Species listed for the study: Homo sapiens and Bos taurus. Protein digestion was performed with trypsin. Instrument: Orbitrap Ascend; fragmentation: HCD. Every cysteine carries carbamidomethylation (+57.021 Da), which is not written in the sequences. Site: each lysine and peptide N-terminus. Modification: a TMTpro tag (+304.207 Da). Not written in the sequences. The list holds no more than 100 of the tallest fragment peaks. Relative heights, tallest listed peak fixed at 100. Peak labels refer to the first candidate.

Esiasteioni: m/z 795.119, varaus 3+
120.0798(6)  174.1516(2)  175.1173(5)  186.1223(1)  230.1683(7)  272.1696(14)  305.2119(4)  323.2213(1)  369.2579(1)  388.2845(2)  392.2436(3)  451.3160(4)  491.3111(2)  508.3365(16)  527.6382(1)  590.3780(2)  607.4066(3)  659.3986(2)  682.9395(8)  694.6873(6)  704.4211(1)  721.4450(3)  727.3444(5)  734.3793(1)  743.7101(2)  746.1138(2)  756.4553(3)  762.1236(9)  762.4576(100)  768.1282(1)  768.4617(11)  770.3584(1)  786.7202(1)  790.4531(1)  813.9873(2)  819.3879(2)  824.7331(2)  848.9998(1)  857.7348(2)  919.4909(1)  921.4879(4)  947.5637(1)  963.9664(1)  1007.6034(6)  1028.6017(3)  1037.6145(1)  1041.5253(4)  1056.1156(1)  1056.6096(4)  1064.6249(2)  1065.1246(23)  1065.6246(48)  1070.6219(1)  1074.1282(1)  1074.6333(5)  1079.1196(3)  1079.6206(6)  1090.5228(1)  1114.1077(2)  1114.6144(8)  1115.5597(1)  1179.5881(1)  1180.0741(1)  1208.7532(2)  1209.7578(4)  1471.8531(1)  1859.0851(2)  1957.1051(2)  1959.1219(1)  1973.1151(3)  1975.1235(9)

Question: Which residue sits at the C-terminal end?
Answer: R = arginine.

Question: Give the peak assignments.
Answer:
  120.0798 F immonium
  175.1173 y1
  272.1696 y2
  305.2119 whole tag
  392.2436 b1
  491.3111 b2
  590.3780 b3
  659.3986 b4-H3PO4
  682.9395 y6++
  762.4576 prec-H3PO4+++
  813.9873 y8++
  921.4879 b6-H3PO4
  947.5637 y11-H3PO4++
  1007.6034 b10-H3PO4++

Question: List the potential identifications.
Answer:
* SVVS(ph)FDKVKEPR [0.99]